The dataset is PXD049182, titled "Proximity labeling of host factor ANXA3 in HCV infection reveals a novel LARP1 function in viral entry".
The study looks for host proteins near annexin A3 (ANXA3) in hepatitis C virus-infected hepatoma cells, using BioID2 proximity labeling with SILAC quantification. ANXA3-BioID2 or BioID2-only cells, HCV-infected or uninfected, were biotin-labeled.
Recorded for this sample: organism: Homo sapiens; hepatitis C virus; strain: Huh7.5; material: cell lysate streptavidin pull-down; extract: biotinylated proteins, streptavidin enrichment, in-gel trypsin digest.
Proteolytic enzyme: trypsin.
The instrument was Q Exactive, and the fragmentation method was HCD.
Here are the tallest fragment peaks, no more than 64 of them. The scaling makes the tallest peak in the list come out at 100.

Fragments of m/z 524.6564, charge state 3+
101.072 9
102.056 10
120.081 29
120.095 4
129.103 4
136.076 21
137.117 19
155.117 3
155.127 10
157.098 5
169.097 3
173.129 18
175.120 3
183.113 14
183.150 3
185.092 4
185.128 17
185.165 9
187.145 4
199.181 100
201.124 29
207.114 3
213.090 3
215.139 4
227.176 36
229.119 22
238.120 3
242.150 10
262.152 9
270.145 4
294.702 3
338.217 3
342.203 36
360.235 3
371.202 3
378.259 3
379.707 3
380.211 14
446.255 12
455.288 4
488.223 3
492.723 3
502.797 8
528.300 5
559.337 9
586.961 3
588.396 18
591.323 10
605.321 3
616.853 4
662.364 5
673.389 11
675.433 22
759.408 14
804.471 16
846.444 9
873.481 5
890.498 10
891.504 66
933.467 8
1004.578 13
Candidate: IILDLISESPIK[Label:13C(6)15N(2)]GR[Label:13C(6)15N(4)]
Est. probability: 99%
Chemical formula: C58[13C]12H124N12[15N]6O21
Mass error: +3.8 ppm
Matched intensity: 65%
Backbone bonds with an ion: 11 of 13
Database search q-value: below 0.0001
Measured neutral mass: 1570.947 Da
Residues the ladder does not order: P10-I11
Assignments: 185.128 -> y1, 242.150 -> y2, 378.259 -> y3, 588.396 -> y5, 294.702 -> y5++, 675.433 -> y6, 338.217 -> y6++, 804.471 -> y7, 891.504 -> y8, 446.255 -> y8++, 502.797 -> y9++, 559.337 -> y10++, 616.853 -> y11++, 673.389 -> y12++, 227.176 -> b2, 455.288 -> b4, 199.181 -> a2, 157.098 -> int SP-CO, 173.129 -> int IS-CO, 183.113 -> int IS-H2O, 185.092 -> int SP, 201.124 -> int IS, 229.119 -> int LD, 342.203 -> int ILD, 102.056 -> immonium E